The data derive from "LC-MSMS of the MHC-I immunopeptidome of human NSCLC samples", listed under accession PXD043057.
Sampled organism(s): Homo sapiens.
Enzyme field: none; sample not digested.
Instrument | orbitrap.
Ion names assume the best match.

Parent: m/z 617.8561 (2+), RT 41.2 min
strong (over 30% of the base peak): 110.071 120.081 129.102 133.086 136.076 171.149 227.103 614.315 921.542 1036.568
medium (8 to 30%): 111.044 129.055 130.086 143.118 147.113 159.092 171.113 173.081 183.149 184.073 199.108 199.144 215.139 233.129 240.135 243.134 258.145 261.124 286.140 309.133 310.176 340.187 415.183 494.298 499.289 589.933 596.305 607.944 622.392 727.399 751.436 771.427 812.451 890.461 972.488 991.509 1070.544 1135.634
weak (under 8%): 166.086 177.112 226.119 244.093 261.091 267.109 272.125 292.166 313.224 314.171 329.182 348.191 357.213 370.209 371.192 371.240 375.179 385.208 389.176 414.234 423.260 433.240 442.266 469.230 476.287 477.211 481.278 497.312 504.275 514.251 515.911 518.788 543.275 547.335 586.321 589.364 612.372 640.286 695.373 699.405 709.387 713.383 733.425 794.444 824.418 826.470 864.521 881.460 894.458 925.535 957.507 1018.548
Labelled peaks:
* 129.102 = y_1-H2O
* 171.149 = a_2
* 136.076 = Y immonium
* 1036.568 = y_9
* 921.542 = y_8
* 147.113 = y_1
* 751.436 = y_6
* 199.144 = b_2
* 1135.634 = y_10
* 310.176 = y_2
* 494.298 = y_4
* 130.086 = y_1-NH3
* 286.140 = internal DGL
* 622.392 = y_5
* 812.451 = b_8
* 415.183 = internal DGLE
* 864.521 = y_7
* 272.125 = internal VDG
* 518.788 = y_9²⁺
* 442.266 = internal LEKA
* 794.444 = b_8-H2O
* 476.287 = y_4-H2O
* 329.182 = internal EKA
* 385.208 = internal VDGL
* 314.171 = b_3
* 1018.548 = y_9-H2O
* 348.191 = internal AIY
* 423.260 = y_3
* 313.224 = internal KAI
* 292.166 = y_2-H2O
* 371.192 = b_4
* 925.535 = b_9
* 733.425 = y_6-H2O
Putative IDs:
1. VVDGLEKAIYK (prob. 99%)
Modifications: none; Monoisotopic mass: 1233.6969 Da; Precursor mass error: +0.6 ppm; Matched intensity: 46%; Bonds covered: 10 of 10; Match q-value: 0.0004; Observed mass: 1233.698 Da